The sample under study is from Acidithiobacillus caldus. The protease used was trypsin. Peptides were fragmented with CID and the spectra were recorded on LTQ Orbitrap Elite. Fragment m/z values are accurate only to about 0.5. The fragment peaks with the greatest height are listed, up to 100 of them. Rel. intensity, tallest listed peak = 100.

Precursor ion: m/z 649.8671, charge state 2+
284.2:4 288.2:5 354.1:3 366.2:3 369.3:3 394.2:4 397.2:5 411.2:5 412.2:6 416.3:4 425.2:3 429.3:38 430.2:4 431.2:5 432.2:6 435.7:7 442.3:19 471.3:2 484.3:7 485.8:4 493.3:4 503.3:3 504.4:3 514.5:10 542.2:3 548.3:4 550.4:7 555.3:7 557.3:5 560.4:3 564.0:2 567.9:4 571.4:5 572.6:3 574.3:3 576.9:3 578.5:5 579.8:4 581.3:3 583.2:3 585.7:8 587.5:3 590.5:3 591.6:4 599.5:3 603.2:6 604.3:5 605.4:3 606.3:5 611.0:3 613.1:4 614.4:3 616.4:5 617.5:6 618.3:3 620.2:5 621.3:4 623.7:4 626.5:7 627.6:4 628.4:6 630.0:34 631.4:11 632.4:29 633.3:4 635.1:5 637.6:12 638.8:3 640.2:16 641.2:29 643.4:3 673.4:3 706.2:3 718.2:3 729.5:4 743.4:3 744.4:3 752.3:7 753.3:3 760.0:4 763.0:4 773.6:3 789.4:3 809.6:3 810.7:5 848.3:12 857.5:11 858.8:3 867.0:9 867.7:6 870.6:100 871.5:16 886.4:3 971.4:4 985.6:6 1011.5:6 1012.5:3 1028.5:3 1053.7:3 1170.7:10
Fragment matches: 288.2 y2 +LR, 442.3 y4 +PG, 555.3 y5 +L, 626.5 y6 +A, 870.6 y8 +PF, 985.6 y9 +D, 1170.7 y11 +GQ, 585.7 y11++, 429.3 b4, 673.4 b6 +PF, 744.4 b7 +A, 857.5 b8 +L, 425.2 y4-NH3, 411.2 b4-H2O, 412.2 b4-NH3, 641.2 p-H2O++, 430.2 b4 isotope, 627.6 y6 isotope, 871.5 y8 isotope
Likeliest peptide: KGQDPFALPGLR
Certainty: confident, 99%
Calculated mass: 1297.7143 Da
Mass error: +4.1 ppm
Share of listed intensity explained: 40%
Protein match: MBL fold metallo-hydrolase (BAE27_11085, A0A1E7YKZ8)
Species: Acidithiobacillus caldus
Precursor neutral mass: 1297.720 Da
Residues whose order the peaks leave open: G2-Q3, P5-F6, P9-G10, L11-R12